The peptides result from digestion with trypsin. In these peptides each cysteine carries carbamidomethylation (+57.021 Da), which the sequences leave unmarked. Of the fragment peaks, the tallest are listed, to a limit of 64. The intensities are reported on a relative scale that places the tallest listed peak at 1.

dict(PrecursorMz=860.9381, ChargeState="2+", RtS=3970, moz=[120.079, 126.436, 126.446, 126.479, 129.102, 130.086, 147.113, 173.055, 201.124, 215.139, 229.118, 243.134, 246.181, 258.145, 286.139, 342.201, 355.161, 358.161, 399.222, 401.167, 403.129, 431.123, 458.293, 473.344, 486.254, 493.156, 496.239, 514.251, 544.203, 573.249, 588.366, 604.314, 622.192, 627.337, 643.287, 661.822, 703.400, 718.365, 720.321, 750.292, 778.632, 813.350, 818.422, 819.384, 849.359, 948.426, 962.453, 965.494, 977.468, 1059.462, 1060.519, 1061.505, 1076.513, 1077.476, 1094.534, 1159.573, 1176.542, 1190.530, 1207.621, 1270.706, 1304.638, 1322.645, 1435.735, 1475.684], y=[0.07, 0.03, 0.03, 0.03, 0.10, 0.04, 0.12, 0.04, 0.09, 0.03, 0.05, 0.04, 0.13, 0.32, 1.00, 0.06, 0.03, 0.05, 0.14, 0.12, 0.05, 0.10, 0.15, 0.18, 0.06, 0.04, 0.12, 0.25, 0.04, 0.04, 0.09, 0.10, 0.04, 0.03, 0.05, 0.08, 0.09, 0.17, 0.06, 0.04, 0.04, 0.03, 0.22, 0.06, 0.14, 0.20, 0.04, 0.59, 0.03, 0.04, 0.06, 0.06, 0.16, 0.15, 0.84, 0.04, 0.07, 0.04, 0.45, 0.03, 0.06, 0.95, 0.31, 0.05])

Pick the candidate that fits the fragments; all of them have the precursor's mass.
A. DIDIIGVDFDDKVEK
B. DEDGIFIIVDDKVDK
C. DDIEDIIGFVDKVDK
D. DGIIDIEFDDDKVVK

DGIIDIEFDDDKVVK, candidate D. Number of matched b and y ions: 4 for A, 2 for B, 2 for C and 20 for D.

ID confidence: 99%
Annotation: b3 at 286.139; y11 at 1322.645; y9 at 1094.534; y8 at 965.494; y10 at 1207.621; a3 at 258.145; y12 at 1435.735; b5 at 514.251; y7 at 818.422; y4 at 473.344; y12^2+ at 718.365; y9-H2O at 1076.513; b4 at 399.222; y2 at 246.181; y1 at 147.113; b5-H2O at 496.239; y10^2+ at 604.314; y1-H2O at 129.102; y5 at 588.366; y6 at 703.400; internal-ID-CO at 201.124; y11^2+ at 661.822; imm F at 120.079; y11-H2O at 1304.638; internal-IID at 342.201; a5 at 486.254; internal-DIE at 358.161; internal-ID at 229.118; b13 at 1475.684; internal-IE at 243.134; b2 at 173.055; y1-NH3 at 130.086; internal-FDDD at 493.156; internal-IE-CO at 215.139; b6 at 627.337